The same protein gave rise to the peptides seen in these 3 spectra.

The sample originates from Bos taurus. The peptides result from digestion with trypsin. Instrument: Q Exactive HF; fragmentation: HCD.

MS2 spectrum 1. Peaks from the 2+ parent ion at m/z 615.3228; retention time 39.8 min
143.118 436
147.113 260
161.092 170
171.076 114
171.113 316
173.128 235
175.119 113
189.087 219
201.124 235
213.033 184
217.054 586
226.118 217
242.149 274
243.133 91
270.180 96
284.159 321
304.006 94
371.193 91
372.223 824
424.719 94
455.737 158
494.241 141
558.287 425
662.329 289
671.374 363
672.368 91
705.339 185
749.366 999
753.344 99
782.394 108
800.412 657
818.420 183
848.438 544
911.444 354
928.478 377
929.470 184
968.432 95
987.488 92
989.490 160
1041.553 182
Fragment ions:
ion	m/z
y1	147.113
y3	372.223
y5	558.287
y6	671.374
y7	800.412
y8	928.478
y9	1041.553
b2	189.087
y8-NH3	911.444
y8-H2O++	455.737
b2-H2O	171.076
b3-H2O	284.159
a2	161.092
int(LG-CO)	143.118
int(LG)	171.113
int(SL-CO)	173.128
int(SL)	201.124
int(PQ)	226.118
int(LQ)	242.149
int(EL)	243.133
int(LQE)	371.193
Candidate peptides:
  TSLQELGEPQK: 99%

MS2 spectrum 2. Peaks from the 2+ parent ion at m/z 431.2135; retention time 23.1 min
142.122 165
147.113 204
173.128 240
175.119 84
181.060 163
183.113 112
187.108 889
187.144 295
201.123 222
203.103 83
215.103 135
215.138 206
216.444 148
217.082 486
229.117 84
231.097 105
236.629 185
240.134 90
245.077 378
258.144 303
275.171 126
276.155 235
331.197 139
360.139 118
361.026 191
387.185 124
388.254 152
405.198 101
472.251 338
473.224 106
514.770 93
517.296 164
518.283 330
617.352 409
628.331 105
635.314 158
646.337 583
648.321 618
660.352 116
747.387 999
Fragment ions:
ion	m/z
y1	147.113
y2	276.155
y3	405.198
y4	518.283
y5	617.352
b2	245.077
y2-H2O	258.144
y3-H2O	387.185
a2	217.082
Candidate peptides:
  DEVLEEK: 99%

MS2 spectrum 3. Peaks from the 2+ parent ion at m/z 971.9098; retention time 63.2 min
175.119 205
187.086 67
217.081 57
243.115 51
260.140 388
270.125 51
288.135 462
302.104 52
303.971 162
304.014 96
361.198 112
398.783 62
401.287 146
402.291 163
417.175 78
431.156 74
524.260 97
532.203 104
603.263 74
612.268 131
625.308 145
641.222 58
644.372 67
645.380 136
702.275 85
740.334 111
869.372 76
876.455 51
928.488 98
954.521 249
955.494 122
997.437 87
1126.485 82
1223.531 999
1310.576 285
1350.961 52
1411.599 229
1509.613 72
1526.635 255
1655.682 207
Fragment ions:
ion	m/z
y1	175.119
y2	361.198
y3	524.260
y4	625.308
y5	740.334
y6	869.372
y7	997.437
y8	1126.485
y9	1223.531
y9++	612.268
y10	1310.576
y11	1411.599
y12	1526.635
y13	1655.682
b2	288.135
b3	417.175
b4	532.203
y9-H2O++	603.263
y12-NH3	1509.613
b2-H2O	270.125
b6-H2O	702.275
a2	260.140
int(DT)	217.081
int(WED)	431.156
Candidate peptides:
  TWEDTSPEQEDTYWR: 99%

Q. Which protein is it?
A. Microtubule associated protein 1A (MAP1A, A0A3Q1M9Z4).